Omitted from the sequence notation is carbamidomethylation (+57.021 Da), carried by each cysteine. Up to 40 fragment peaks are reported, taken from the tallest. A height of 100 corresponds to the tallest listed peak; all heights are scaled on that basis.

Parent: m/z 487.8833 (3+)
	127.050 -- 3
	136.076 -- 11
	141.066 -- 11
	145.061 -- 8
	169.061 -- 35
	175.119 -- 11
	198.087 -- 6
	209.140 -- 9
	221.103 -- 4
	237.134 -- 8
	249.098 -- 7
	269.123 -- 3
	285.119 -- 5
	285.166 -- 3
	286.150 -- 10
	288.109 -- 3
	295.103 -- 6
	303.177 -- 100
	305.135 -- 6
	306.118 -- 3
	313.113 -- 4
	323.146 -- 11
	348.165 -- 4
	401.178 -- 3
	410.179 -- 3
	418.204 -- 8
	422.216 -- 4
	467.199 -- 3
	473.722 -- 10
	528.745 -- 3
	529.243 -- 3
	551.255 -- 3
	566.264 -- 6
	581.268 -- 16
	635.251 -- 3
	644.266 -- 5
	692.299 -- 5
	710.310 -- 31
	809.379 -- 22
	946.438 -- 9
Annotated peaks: y1 +R (175.119), y2 +Q (303.177), y3 +D (418.204), y4 +Y (581.268), y5 +E (710.310), y6 +V (809.379), y7 +H (946.438), y7 2+ (473.722), y9 2+ +GQ (566.264), b12 2+ (644.266), y2-H2O (285.166), y2-NH3 (286.150), y3-NH3 (401.178), y5-H2O (692.299), y8-H2O 2+ (528.745), y8-NH3 2+ (529.243), b2-H2O (169.061), b4-H2O (313.113), b7-H2O (635.251), int GS-H2O (127.050), int GS (145.061), int HV-CO (209.140), int HV (237.134), int GQH (323.146), int SGQH (410.179), int GQHV (422.216), Imm-Y (136.076)
Candidate: EGGSGQHVEYDQR
Assignment confidence: near certain, 99%
Close rivals: none found
Error: +0.0 ppm
Intensity explained: 84%
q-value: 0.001
Observed mass: 1460.628 Da

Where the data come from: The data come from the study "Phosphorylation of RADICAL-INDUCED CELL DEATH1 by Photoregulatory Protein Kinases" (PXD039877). Derived from Arabidopsis thaliana. Recorded for this sample: material: recombinant GST-RCD1 protein; treatment: in vitro kinase assay with GST-PPK1; extract: TiO2 phosphopeptide enrichment. The digest was prepared with trypsin. Which instrument and fragmentation? Q Exactive HF and HCD.